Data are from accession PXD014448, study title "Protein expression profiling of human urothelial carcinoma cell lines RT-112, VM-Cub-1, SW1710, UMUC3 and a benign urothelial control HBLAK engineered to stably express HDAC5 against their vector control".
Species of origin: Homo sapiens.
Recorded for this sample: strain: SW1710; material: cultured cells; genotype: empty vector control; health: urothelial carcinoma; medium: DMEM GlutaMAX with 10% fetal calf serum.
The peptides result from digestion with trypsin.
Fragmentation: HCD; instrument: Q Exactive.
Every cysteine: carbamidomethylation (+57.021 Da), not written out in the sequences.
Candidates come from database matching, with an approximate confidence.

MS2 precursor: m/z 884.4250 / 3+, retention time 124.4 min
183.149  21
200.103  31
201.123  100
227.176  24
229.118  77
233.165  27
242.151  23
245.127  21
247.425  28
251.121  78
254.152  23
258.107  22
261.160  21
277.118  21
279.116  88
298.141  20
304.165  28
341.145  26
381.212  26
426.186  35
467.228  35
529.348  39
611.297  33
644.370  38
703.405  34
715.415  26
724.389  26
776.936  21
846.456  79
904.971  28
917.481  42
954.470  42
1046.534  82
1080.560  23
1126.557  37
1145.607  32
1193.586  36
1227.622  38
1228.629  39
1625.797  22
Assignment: SINDYNTWFLGVDTATEITESFK
Certainty: strong
Molecular formula: C120H175N27O41 | Precursor mass error: +3.5 ppm | Explained intensity: 19% | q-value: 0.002 | Neutral mass: 2650.253 Da | Stretches of unproven order: S1-I2, N3-D13, T14-A15, T16-E17, T19-E20, S21-K23
Interpreted peaks:
183.149  21 [?]
200.103  31 [?]
201.123  100 [b2]
227.176  24 [?]
229.118  77 [?]
233.165  27 [?]
242.151  23 [?]
245.127  21 [?]
247.425  28 [?]
251.121  78 [?]
254.152  23 [?]
258.107  22 [?]
261.160  21 [?]
277.118  21 [?]
279.116  88 [?]
298.141  20 [b3-NH3]
304.165  28 [?]
341.145  26 [?]
381.212  26 [y3]
426.186  35 [?]
467.228  35 [?]
529.348  39 [?]
611.297  33 [y5]
644.370  38 [?]
703.405  34 [?]
715.415  26 [?]
724.389  26 [y6]
776.936  21 [?]
846.456  79 [?]
904.971  28 [?]
917.481  42 [?]
954.470  42 [y8]
1046.534  82 [?]
1080.560  23 [?]
1126.557  37 [y10]
1145.607  32 [?]
1193.586  36 [?]
1227.622  38 [?]
1228.629  39 [?]
1625.797  22 [?]